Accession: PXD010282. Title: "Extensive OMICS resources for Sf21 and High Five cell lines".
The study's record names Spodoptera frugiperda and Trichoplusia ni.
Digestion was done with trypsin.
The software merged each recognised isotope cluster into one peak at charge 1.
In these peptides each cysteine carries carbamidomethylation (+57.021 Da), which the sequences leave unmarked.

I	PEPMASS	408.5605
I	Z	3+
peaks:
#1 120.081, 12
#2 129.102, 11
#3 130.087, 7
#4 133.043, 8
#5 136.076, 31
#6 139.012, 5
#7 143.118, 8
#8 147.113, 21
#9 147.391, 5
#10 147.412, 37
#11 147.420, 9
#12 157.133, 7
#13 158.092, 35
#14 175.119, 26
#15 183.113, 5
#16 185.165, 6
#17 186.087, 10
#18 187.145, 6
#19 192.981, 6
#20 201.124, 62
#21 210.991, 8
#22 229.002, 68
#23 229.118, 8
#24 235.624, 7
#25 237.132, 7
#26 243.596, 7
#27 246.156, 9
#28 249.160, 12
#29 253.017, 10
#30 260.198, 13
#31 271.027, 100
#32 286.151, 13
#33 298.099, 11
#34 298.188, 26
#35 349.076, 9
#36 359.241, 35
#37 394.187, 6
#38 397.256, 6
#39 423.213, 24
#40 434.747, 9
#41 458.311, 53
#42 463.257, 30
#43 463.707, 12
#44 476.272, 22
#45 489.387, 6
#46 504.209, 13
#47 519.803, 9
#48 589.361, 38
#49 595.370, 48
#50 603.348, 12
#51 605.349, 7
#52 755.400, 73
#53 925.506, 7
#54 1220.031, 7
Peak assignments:
| m/z | ion |
|---|---|
| 175.119 | y_1 |
| 246.156 | y_2 |
| 359.241 | y_3 |
| 458.311 | y_4 |
| 595.370 | y_5 |
| 298.188 | y_5^2+ |
| 755.400 | y_6 |
| 434.747 | y_7^2+ |
| 925.506 | y_8 |
| 463.257 | y_8^2+ |
| 519.803 | y_9^2+ |
| 186.087 | b_2 |
| 158.092 | a_2 |
| 133.043 | imm(C(cam)) |
Ranking:
1. NALGLCHVLAR, 0.99
Mods: only the fixed ones; Chemical formula: C52H90N18O14S; Precursor error: -0.6 ppm; Matched intensity: 36%; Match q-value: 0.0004; Precursor neutral mass: 1222.660 Da; Residues the ladder does not order: N1-A2